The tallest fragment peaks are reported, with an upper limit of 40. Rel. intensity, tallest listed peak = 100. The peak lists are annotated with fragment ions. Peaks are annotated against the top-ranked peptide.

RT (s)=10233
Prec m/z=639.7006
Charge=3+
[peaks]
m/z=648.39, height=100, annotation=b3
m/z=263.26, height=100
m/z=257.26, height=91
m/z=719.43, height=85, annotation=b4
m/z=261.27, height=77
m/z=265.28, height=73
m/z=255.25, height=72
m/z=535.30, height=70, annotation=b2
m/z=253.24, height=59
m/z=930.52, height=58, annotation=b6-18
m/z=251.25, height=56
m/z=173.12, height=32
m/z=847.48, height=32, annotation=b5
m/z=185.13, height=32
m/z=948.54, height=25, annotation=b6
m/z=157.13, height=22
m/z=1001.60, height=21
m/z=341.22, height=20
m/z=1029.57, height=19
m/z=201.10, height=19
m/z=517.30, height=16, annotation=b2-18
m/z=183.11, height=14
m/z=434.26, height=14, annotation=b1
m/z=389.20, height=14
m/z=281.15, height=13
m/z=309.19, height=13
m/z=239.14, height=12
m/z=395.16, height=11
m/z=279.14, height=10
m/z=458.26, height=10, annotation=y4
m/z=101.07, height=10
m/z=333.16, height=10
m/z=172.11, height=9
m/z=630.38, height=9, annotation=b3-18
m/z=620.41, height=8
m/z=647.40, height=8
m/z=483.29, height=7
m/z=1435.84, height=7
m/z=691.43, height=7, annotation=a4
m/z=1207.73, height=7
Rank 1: [TMTpro]-ETLAQTVLAEVPTQL (99%)
Theoretical neutral mass: 1916.0791 Da | Precursor error: +0.5 ppm | Explained intensity: 33% | Backbone bonds with an ion: 7 of 14 | From protein: Copine-1 (LOC100756430, A0A9J7H1G1) | Organism: Cricetulus griseus | Neutral mass: 1916.080 Da | Order taken from the database: V7-V11, P12-L15

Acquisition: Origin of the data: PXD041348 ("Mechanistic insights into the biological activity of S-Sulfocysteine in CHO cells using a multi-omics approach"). organism=Cricetulus griseus. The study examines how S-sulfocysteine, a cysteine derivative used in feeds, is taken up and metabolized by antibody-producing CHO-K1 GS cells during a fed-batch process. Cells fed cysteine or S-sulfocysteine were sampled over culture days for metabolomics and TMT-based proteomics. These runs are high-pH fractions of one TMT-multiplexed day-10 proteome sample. Sample details: run type: fraction series; strain: CHO-K1 GS; material: cells; extract: tryptic peptides, high pH reversed-phase fraction; fraction: fraction 2. enzyme=trypsin. The measurements were made on timsTOF Pro.